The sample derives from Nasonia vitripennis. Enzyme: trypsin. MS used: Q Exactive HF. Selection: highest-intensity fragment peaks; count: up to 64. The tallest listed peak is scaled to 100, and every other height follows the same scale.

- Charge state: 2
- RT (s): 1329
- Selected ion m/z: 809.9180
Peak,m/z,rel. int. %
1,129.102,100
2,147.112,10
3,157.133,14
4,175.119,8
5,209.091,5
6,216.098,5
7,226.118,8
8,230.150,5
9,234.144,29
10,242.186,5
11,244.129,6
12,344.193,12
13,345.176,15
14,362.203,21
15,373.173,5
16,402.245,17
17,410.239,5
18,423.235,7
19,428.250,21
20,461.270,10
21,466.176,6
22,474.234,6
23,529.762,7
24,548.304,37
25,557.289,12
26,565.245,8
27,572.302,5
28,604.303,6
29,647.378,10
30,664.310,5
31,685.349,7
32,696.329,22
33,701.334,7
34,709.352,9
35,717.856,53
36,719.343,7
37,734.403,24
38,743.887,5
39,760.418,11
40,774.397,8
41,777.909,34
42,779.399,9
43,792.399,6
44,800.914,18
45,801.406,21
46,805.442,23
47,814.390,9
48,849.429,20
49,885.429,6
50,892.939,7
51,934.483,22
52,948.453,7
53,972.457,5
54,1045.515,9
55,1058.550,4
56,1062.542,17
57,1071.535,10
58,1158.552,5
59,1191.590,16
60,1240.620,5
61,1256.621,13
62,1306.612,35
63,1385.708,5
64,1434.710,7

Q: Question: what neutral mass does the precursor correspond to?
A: Computed: 1617.821 Da. Method: (m/z − 1.00728) × 2.

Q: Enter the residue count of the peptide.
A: Number of residues: 15.

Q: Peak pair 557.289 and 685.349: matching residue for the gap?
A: The gap comes to 128.060. The residue that fits is glutamine (Q), residue mass 128.059.

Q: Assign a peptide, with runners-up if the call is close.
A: ALKDEQEASVSVQSK
Estimated confidence: almost certain, 99%

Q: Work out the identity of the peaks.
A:
y1-18	129.102
y1	147.112
a2	157.133
QS internal	216.098
y2	234.144
LK internal	242.186
KD internal	244.129
y3-18	344.193
y3-17	345.176
y3	362.203
KDE internal	373.173
b4-18	410.239
b4	428.250
y4	461.270
y5	548.304
b5	557.289
y6	647.378
b6	685.349
y13^2	717.856
y7	734.403
y14^2	774.397
p-18^2	800.914
p-17^2	801.406
y8	805.442
b7	814.390
b8	885.429
y9	934.483
b9	972.457
y10-17	1045.515
y10	1062.542
b10	1071.535
b11	1158.552
y11	1191.590
y12	1306.612
y13	1434.710

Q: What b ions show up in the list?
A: b4, b5, b6, b7, b8, b9, b10 and b11.

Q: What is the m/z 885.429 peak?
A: The peak at m/z 885.429 comes from b8, that is, the first 8 residues (ALKDEQEA), charge 1+.